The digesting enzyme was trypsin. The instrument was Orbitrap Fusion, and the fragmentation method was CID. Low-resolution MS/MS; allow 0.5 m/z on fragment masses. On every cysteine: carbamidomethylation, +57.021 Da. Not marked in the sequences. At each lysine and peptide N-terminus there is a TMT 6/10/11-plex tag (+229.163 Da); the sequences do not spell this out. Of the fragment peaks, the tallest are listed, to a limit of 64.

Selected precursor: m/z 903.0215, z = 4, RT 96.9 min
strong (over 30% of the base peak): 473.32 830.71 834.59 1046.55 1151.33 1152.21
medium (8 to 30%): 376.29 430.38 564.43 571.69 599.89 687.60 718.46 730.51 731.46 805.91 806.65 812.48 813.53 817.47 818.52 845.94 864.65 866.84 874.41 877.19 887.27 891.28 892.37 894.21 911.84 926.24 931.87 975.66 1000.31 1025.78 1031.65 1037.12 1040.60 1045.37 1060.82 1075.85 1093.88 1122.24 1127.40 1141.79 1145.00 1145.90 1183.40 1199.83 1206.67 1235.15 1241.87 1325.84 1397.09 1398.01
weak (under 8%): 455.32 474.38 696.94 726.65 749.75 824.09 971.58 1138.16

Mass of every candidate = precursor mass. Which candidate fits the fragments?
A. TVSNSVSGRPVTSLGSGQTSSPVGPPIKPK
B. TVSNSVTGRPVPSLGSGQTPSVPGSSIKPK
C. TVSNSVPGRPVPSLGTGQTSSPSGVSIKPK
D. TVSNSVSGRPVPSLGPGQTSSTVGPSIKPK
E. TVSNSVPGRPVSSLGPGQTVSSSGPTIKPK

Select E (TVSNSVPGRPVSSLGPGQTVSSSGPTIKPK).

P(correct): 99%
Explained peaks: b28(3+) at 1046.55, y2 at 473.32, y3 at 830.71, b15(2+) at 834.59, b6 at 817.47, b20(2+) at 1075.85, b18(2+) at 975.66, b2 at 430.38, y16(2+) at 1000.31, y10(2+) at 730.51, y24(3+) at 931.87, y6(2+) at 571.69, b5 at 718.46, y24(2+) at 1397.09, b6 13C at 818.52, y6 at 1141.79, y1 at 376.29, y21(2+) at 1241.87, b14(2+) at 805.91, b9(2+) at 564.43, b17(2+) at 911.84, y2 13C at 474.38, y2-18 at 455.32, b13(2+) at 749.75, b12-18(2+) at 696.94